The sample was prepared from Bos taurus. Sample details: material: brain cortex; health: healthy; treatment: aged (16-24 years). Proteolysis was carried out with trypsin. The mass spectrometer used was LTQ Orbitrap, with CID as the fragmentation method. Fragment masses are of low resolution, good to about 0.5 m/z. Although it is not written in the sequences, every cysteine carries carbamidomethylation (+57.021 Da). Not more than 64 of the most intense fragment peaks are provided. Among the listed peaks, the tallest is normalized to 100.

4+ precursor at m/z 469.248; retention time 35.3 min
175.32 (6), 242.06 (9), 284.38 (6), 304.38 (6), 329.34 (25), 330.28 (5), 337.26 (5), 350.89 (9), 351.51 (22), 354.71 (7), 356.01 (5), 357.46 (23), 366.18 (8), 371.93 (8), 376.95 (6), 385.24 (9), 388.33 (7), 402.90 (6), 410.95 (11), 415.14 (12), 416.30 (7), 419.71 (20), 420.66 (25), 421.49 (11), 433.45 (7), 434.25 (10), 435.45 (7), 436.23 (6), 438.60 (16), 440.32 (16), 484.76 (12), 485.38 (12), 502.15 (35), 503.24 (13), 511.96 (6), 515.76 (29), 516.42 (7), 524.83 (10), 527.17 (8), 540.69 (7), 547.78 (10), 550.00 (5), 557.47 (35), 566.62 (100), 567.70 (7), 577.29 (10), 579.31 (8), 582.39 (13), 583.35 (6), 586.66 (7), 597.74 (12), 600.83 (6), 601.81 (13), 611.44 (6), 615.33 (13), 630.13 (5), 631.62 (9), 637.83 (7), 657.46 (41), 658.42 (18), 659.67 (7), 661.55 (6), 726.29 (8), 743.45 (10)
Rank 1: KEEDIKTTSGKPGDNVR
Estimated confidence: 99%
Modified residues: none
Elemental formula: C77H132N24O30
From protein: Succinyl-CoA:3-ketoacid-coenzyme A transferase (OXCT1, A0A3Q1LIX4)
Residues: 286-302
Taxon: Bos taurus
Measured neutral mass: 1872.963 Da
Peak labels: 388.33: y3+; 503.24: y4+; 657.46: y6+; 329.34: y6++; 515.76: y10++; 566.62: y11++; 502.15: b4+; 615.33: b5+; 743.45: b6+; 557.47: y11-H2O++; 658.42: y6+ 13C